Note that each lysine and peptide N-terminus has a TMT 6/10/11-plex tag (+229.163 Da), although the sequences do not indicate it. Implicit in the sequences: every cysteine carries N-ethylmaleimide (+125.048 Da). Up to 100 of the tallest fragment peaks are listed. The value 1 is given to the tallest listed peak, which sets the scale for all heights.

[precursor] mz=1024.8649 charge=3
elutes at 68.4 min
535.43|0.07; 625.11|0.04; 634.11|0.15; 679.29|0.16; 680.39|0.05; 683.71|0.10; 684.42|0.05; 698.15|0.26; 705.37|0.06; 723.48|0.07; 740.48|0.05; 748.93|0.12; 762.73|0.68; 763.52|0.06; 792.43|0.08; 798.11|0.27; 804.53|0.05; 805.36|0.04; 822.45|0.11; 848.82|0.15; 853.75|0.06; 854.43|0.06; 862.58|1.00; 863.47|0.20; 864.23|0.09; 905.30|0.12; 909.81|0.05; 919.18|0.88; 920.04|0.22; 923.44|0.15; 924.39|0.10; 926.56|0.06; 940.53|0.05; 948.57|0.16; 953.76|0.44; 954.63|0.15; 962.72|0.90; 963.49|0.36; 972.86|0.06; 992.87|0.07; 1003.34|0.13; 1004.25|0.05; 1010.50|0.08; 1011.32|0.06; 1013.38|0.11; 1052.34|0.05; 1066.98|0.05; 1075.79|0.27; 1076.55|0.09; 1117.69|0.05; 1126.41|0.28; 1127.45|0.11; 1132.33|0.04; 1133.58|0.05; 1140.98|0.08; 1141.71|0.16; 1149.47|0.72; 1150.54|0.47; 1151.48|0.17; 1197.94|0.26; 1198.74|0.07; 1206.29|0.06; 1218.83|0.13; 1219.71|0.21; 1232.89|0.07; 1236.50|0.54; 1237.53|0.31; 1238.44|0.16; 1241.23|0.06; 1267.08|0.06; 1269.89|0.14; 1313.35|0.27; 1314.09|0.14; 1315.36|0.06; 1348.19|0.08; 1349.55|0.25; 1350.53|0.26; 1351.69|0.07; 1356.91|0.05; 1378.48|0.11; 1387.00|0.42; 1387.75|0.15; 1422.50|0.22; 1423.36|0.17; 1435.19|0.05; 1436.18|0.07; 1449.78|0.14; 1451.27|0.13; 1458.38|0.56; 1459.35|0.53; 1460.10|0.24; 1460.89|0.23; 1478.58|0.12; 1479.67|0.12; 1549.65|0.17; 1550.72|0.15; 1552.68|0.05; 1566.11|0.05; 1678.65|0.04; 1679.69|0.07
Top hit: AFSTSVSKQEAELSPEMISSGSWR (prob. 0.99)
PTMs: only the fixed ones; Formula: C128[13C]8H216N32[15N]2O44S; Monoisotopic mass: 3071.5639 Da; Explained intensity: 59%; Bond coverage: 18 of 23; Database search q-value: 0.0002; Source protein: Phenylalanine--tRNA ligase alpha subunit (Farsa, Q8C0C7); Protein's organism: Mus musculus; Precursor neutral mass: 3071.573 Da; Residues the ladder does not order: F2-S3, T4-S5, S7-K8, S20-S22
Fragment annotation:
- 535.43: b3
- 634.11: b8 2+
- 679.29: y6
- 680.39: y6 isotope
- 698.15: b9 2+
- 705.37: b5-H2O
- 723.48: b5
- 762.73: b10 2+
- 792.43: y7
- 798.11: b11 2+
- 804.53: b6-H2O
- 822.45: b6
- 862.58: b12 2+
- 905.30: y8-H2O
- 919.18: b13 2+
- 923.44: y8
- 924.39: y8 isotope
- 953.76: b14-H2O 2+
- 962.72: b14 2+
- 1052.34: y9
- 1075.79: b16 2+
- 1126.41: y18 2+
- 1140.98: b17 2+
- 1149.47: y10
- 1150.54: y10 isotope
- 1197.94: b18 2+
- 1236.50: y11
- 1237.53: y11 isotope
- 1241.23: b19 2+
- 1269.89: y21 2+
- 1313.35: y22 2+ or b21 2+
- 1349.55: y12
- 1356.91: b22 2+
- 1387.00: y23 2+
- 1449.78: b23 2+
- 1478.58: y13
- 1479.67: y13 isotope
- 1549.65: y14
- 1550.72: y14 isotope
- 1678.65: y15

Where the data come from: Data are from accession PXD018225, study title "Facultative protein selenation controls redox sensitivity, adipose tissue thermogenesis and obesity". Species: Mus musculus. The protein sample was treated with trypsin for digestion. The instrument was LTQ Orbitrap Velos, and the fragmentation method was CID. Fragment tolerance: 0.5 m/z.